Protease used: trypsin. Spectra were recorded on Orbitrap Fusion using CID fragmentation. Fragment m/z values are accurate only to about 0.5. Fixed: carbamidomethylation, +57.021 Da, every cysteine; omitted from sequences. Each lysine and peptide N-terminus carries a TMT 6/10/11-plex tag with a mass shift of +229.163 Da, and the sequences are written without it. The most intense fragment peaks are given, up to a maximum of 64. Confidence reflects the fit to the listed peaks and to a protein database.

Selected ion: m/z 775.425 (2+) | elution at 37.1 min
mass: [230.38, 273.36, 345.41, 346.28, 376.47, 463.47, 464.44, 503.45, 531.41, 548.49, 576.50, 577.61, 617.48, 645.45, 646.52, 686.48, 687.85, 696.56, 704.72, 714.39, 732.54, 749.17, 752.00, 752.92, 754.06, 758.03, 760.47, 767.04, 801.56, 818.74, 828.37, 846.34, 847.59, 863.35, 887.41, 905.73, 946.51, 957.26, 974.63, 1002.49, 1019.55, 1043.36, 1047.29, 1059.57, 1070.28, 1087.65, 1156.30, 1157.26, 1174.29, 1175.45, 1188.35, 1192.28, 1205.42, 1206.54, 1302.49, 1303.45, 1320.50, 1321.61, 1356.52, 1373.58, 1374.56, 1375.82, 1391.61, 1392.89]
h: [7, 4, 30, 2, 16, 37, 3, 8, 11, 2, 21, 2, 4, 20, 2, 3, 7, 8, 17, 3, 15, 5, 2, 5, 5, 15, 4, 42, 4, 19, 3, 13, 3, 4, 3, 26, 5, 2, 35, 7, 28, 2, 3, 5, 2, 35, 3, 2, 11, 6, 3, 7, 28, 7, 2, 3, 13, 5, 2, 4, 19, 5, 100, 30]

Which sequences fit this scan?
DWNSNQISK
How sure: 99%

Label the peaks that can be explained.
376.47,y1
463.47,y2
576.50,y3
704.72,y4
818.74,y5
905.73,y6
1019.55,y7
345.41,b1
531.41,b2
645.45,b3
732.54,b4
846.34,b5
974.63,b6
1087.65,b7
686.48,y4-H2O
801.56,y5-NH3
714.39,b4-H2O
503.45,a2
617.48,a3
464.44,y2 13C
577.61,y3 13C
646.52,b3 13C

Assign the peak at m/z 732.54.
The peak at m/z 732.54 belongs to b4, i.e. the first 4 residues (DWNS), charge 1+.

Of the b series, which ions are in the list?
b1, b2, b3, b4, b5, b6 and b7.

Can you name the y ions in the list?
y1, y2, y3, y4, y5, y6 and y7.